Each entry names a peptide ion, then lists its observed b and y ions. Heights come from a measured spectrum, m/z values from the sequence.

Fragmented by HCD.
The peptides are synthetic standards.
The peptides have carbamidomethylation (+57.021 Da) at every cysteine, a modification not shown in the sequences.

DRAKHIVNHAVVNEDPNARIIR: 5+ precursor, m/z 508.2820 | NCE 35
m/z 175.119 intensidad 11 = y1
m/z 288.203 intensidad 3 = y2
m/z 304.667 intensidad 2 = b5(2+)
m/z 357.865 intensidad 21 = b9(3+)
m/z 361.209 intensidad 3 = b6(2+)
m/z 381.544 intensidad 16 = b10(3+)
m/z 414.567 intensidad 4 = b11(3+)
m/z 420.264 intensidad 100 = y7(2+)
m/z 467.764 intensidad 5 = b8(2+)
m/z 471.267 intensidad 5 = b4
m/z 477.778 intensidad 7 = y8(2+)
m/z 535.294 intensidad 2 = y14(3+)
m/z 536.294 intensidad 31 = b9(2+)
m/z 542.299 intensidad 6 = y9(2+)
m/z 571.812 intensidad 18 = b10(2+)
m/z 573.308 intensidad 1 = y15(3+)
m/z 599.320 intensidad 22 = y10(2+)
m/z 608.326 intensidad 2 = b5
m/z 621.347 intensidad 6 = b11(2+)
m/z 648.855 intensidad 20 = y11(2+)
m/z 670.881 intensidad 1 = b12(2+)
m/z 698.389 intensidad 7 = y12(2+)
m/z 733.907 intensidad 2 = y13(2+)

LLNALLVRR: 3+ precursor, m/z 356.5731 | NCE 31
m/z 175.119 intensidad 22 = y1
m/z 227.175 intensidad 5 = b2
m/z 272.190 intensidad 3 = y4(2+)
m/z 328.732 intensidad 7 = y5(2+)
m/z 331.220 intensidad 2 = y2
m/z 364.250 intensidad 16 = y6(2+)
m/z 412.255 intensidad 4 = b4
m/z 421.272 intensidad 100 = y7(2+)
m/z 430.288 intensidad 5 = y3
m/z 477.814 intensidad 70 = y8(2+)
m/z 543.373 intensidad 7 = y4
m/z 656.457 intensidad 4 = y5
m/z 727.494 intensidad 2 = y6

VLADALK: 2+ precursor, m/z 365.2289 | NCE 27
m/z 147.113 intensidad 12 = y1
m/z 213.160 intensidad 17 = b2
m/z 260.197 intensidad 12 = y2
m/z 315.695 intensidad 2 = y6(2+)
m/z 331.234 intensidad 20 = y3
m/z 446.261 intensidad 10 = y4
m/z 517.298 intensidad 100 = y5
m/z 630.382 intensidad 54 = y6

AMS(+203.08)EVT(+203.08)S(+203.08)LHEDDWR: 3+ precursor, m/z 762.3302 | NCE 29
m/z 175.119 intensidad 3 = y1
m/z 203.085 intensidad 7 = b2
m/z 361.198 intensidad 100 = y2
m/z 476.225 intensidad 10 = y3
m/z 591.252 intensidad 9 = y4
m/z 720.295 intensidad 13 = y5
m/z 857.354 intensidad 29 = y6
m/z 970.438 intensidad 8 = y7
m/z 1260.549 intensidad 2 = y8
m/z 1315.546 intensidad 33 = b7

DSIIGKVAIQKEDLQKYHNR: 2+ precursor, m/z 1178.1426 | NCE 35
m/z 175.119 intensidad 30 = y1
m/z 203.066 intensidad 26 = b2
m/z 289.162 intensidad 19 = y2
m/z 316.150 intensidad 100 = b3
m/z 426.221 intensidad 37 = y3
m/z 429.234 intensidad 30 = b4
m/z 486.256 intensidad 13 = b5
m/z 589.284 intensidad 39 = y4
m/z 665.847 intensidad 4 = y10(2+)
m/z 713.419 intensidad 44 = b7
m/z 717.379 intensidad 22 = y5
m/z 729.876 intensidad 2 = y11(2+)
m/z 784.456 intensidad 22 = b8
m/z 786.418 intensidad 2 = y12(2+)
m/z 845.438 intensidad 15 = y6
m/z 871.471 intensidad 6 = y14(2+)
m/z 897.540 intensidad 6 = b9
m/z 935.518 intensidad 6 = y15(2+)
m/z 958.522 intensidad 78 = y7
m/z 964.029 intensidad 9 = y16(2+)
m/z 1020.571 intensidad 7 = y17(2+)
m/z 1073.549 intensidad 22 = y8

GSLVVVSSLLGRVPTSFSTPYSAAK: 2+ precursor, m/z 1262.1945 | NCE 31
m/z 147.113 intensidad 10 = y1
m/z 218.150 intensidad 12 = y2
m/z 258.145 intensidad 10 = b3
m/z 289.187 intensidad 18 = y3
m/z 357.213 intensidad 38 = b4
m/z 376.219 intensidad 31 = y4
m/z 456.282 intensidad 32 = b5
m/z 555.350 intensidad 9 = b6
m/z 636.335 intensidad 100 = y6
m/z 642.382 intensidad 9 = b7
m/z 737.383 intensidad 12 = y7
m/z 824.415 intensidad 14 = y8
m/z 971.483 intensidad 10 = y9
m/z 1034.557 intensidad 9 = y20(2+)
m/z 1159.563 intensidad 7 = y11
m/z 1168.705 intensidad 25 = b12
m/z 1256.616 intensidad 58 = y12
m/z 1267.773 intensidad 59 = b13
m/z 1355.684 intensidad 15 = y13
m/z 1465.874 intensidad 10 = b15
m/z 1568.807 intensidad 23 = y15
m/z 1681.891 intensidad 10 = y16
m/z 1794.975 intensidad 7 = y17
m/z 1888.054 intensidad 23 = b19
m/z 1969.039 intensidad 7 = y19

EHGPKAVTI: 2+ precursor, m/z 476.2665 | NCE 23
m/z 132.102 intensidad 45 = y1
m/z 233.150 intensidad 100 = y2
m/z 267.109 intensidad 81 = b2
m/z 324.130 intensidad 13 = b3
m/z 332.218 intensidad 3 = y3
m/z 360.195 intensidad 8 = b7(2+)
m/z 410.719 intensidad 78 = b8(2+)
m/z 411.745 intensidad 28 = y8(2+)
m/z 620.315 intensidad 5 = b6
m/z 628.403 intensidad 20 = y6
m/z 685.424 intensidad 96 = y7
m/z 719.383 intensidad 67 = b7
m/z 820.431 intensidad 34 = b8

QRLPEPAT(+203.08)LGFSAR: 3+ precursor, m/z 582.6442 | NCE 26
m/z 175.119 intensidad 4 = y1
m/z 285.167 intensidad 4 = b2
m/z 312.677 intensidad 9 = b5(2+)
m/z 325.685 intensidad 8 = y6(2+)
m/z 333.188 intensidad 6 = y3
m/z 361.203 intensidad 15 = b6(2+)
m/z 396.722 intensidad 19 = b7(2+)
m/z 398.251 intensidad 9 = b3
m/z 480.257 intensidad 16 = y4
m/z 537.278 intensidad 100 = y5
m/z 624.346 intensidad 50 = b5
m/z 650.362 intensidad 27 = y6
m/z 792.436 intensidad 15 = b7

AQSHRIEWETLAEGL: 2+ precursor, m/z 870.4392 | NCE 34
m/z 132.102 intensidad 18 = y1
m/z 189.123 intensidad 20 = y2
m/z 200.103 intensidad 29 = b2
m/z 287.135 intensidad 4 = b3
m/z 318.166 intensidad 6 = y3
m/z 389.203 intensidad 5 = y4
m/z 411.714 intensidad 13 = b7(2+)
m/z 504.754 intensidad 28 = b8(2+)
m/z 569.275 intensidad 80 = b9(2+)
m/z 580.295 intensidad 18 = b5
m/z 619.799 intensidad 100 = b10(2+)
m/z 676.341 intensidad 23 = b11(2+)
m/z 693.379 intensidad 8 = b6
m/z 711.860 intensidad 13 = b12(2+)
m/z 776.381 intensidad 5 = b13(2+)
m/z 822.422 intensidad 44 = b7
m/z 1008.501 intensidad 15 = b8
m/z 1137.544 intensidad 32 = b9
m/z 1238.591 intensidad 28 = b10
m/z 1316.684 intensidad 5 = y11
m/z 1351.675 intensidad 14 = b11
m/z 1422.712 intensidad 11 = b12
m/z 1540.775 intensidad 6 = y13
m/z 1551.755 intensidad 5 = b13

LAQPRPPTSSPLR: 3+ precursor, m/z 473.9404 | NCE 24
m/z 185.128 intensidad 10 = b2
m/z 313.187 intensidad 5 = b3
m/z 385.256 intensidad 2 = y3
m/z 505.791 intensidad 1 = y9(2+)
m/z 554.317 intensidad 100 = y10(2+)
m/z 559.320 intensidad 3 = y5
m/z 618.346 intensidad 50 = y11(2+)
m/z 653.865 intensidad 32 = y12(2+)
m/z 854.473 intensidad 2 = y8

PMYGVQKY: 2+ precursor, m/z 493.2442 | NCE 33
m/z 182.081 intensidad 81 = y1
m/z 229.101 intensidad 100 = b2
m/z 310.176 intensidad 79 = y2
m/z 392.164 intensidad 29 = b3
m/z 438.235 intensidad 27 = y3
m/z 449.185 intensidad 56 = b4
m/z 537.303 intensidad 11 = y4
m/z 548.254 intensidad 33 = b5
m/z 594.325 intensidad 53 = y5
m/z 676.312 intensidad 20 = b6
m/z 757.388 intensidad 95 = y6
m/z 888.428 intensidad 60 = y7